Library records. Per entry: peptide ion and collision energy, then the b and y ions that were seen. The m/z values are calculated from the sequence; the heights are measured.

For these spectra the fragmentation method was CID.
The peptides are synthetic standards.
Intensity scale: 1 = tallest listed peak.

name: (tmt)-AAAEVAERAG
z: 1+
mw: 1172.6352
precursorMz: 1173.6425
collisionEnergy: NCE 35
m/z  Rel. Int.  label
372.244  0.16  b2
443.282  0.28  b3
503.257  0.04  y5
572.324  1.00  b4
602.326  0.48  y6
671.393  0.79  b5
731.368  0.05  y7
742.430  0.65  b6
802.405  0.07  y8
871.472  0.78  b7
873.442  0.12  y9
1027.573  0.85  b8
1098.610  0.20  b9

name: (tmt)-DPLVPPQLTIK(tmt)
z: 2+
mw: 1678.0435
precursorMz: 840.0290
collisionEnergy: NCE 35
m/z  Rel. Int.  label
345.197  0.16  b1
376.276  0.06  y1
442.250  0.02  b2
489.360  0.03  y2
513.331  0.07  y7^2+
555.334  0.23  b3
590.407  0.04  y3
654.402  0.65  b4
667.934  0.02  y10^2+
703.492  0.03  y4
751.455  0.01  b5
928.603  0.05  y6
1025.656  1.00  y7
1124.724  0.04  y8
1190.698  0.01  b9
1303.782  0.01  b10
1334.861  0.13  y10

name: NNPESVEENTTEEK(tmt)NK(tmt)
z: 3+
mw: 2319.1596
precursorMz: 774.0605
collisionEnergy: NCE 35
m/z  Rel. Int.  label
376.276  0.08  y1
424.292  0.05  y3^2+
488.813  0.10  y4^2+
490.319  0.10  y2
542.221  0.03  b5
553.335  0.08  y5^2+
603.858  0.10  y6^2+
641.289  0.05  b6
654.382  0.10  y7^2+
711.404  0.20  y8^2+
840.446  0.80  y10^2+
889.980  0.23  y11^2+
899.374  0.03  b8
915.931  0.03  b14^2+
933.496  0.38  y12^2+
972.953  0.03  b15^2+
998.018  0.18  y13^2+
1046.544  1.00  y14^2+

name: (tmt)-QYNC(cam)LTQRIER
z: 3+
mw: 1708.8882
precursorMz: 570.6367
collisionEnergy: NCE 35
m/z  Rel. Int.  label
175.119  0.11  y1
287.177  0.01  y4^2+
304.162  0.02  y2
351.206  0.01  y5^2+
358.229  0.11  b1
401.730  0.02  y6^2+
417.246  0.06  y3
458.272  0.03  y7^2+
521.292  0.08  b2
538.287  0.06  y8^2+
595.309  0.03  y9^2+
635.335  0.14  b3
647.332  0.10  b8^2+
676.841  0.14  y10^2+
703.874  0.09  b9^2+
768.396  1.00  b10^2+
795.366  0.15  b4
802.453  0.01  y6
908.450  0.05  b5
1009.497  0.02  b6

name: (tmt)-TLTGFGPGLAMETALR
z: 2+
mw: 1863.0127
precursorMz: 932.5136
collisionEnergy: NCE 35
m/z  Rel. Int.  label
288.203  0.02  y2
331.218  0.28  b1
359.240  0.04  y3
444.302  0.39  b2
452.750  0.02  y8^2+
460.288  0.31  y4
529.787  0.02  y10^2+
545.350  0.41  b3
558.298  0.06  y11^2+
589.330  0.07  y5
602.371  0.42  b4
720.371  0.18  y6
749.440  0.79  b5
767.408  0.02  y15^2+
791.408  0.31  y7
806.461  0.66  b6
903.514  0.04  b7
904.492  0.13  y8
960.535  0.18  b8
961.514  0.16  y9
1058.566  0.63  y10
1073.619  0.33  b9
1115.588  1.00  y11
1144.656  0.30  b10
1262.656  0.29  y12
1275.697  0.14  b11
1319.678  0.76  y13
1404.740  0.33  b12
1420.725  0.66  y14
1505.787  0.07  b13
1533.809  0.30  y15
1576.824  0.08  b14
1689.908  0.20  b15

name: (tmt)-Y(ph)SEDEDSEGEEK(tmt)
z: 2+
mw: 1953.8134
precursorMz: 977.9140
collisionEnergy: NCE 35
m/z  Rel. Int.  label
376.276  0.15  y1
473.200  0.05  b1
505.318  0.14  y2
560.232  0.02  b2
633.780  0.01  y9^2+
634.361  0.03  y3
689.274  0.07  b3
691.382  0.35  y4
741.818  0.01  y11^2+
804.301  0.68  b4
820.425  0.07  y5
907.457  1.00  y6
933.344  0.34  b5
1022.484  0.15  y7
1048.371  0.93  b6
1135.403  0.02  b7
1151.526  0.36  y8
1264.446  0.10  b8
1266.553  0.05  y9
1321.467  0.04  b9
1395.596  0.02  y10
1450.510  0.10  b10
1482.628  0.08  y11
1579.552  0.09  b11

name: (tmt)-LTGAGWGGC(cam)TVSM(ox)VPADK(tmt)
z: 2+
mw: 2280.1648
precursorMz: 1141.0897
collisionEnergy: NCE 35
m/z  Rel. Int.  label
376.276  0.59  y1
444.302  0.05  b2
491.303  0.09  y2
501.323  0.09  b3
572.361  0.14  b4
629.382  0.14  b5
659.393  1.00  y4
758.461  0.14  y5
815.461  0.18  b6
872.483  0.14  b7
905.496  0.05  y6
929.504  0.14  b8
969.966  0.05  y17^2+
992.528  0.32  y7
1089.535  0.14  b9
1091.597  0.09  y8
1190.583  0.14  b10
1192.645  0.05  y9
1289.651  0.32  b11
1376.683  0.14  b12
1409.697  0.05  y11
1466.718  0.18  y12
1523.718  0.18  b13
1622.787  0.50  b14
1652.797  0.05  y13
1709.819  0.09  y14
1837.877  0.05  y16
1905.904  0.41  b17
1938.925  0.05  y17

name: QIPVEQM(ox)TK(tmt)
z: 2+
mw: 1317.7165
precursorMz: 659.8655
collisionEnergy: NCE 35
m/z  Rel. Int.  label
242.150  0.01  b2
376.276  0.05  y1
441.234  0.02  y5^2+
477.323  0.03  y2
539.294  1.00  y7^2+
567.314  0.02  b5
595.836  0.04  y8^2+
624.359  0.05  y3
752.417  0.05  y4
881.460  0.03  y5
1077.581  0.09  y7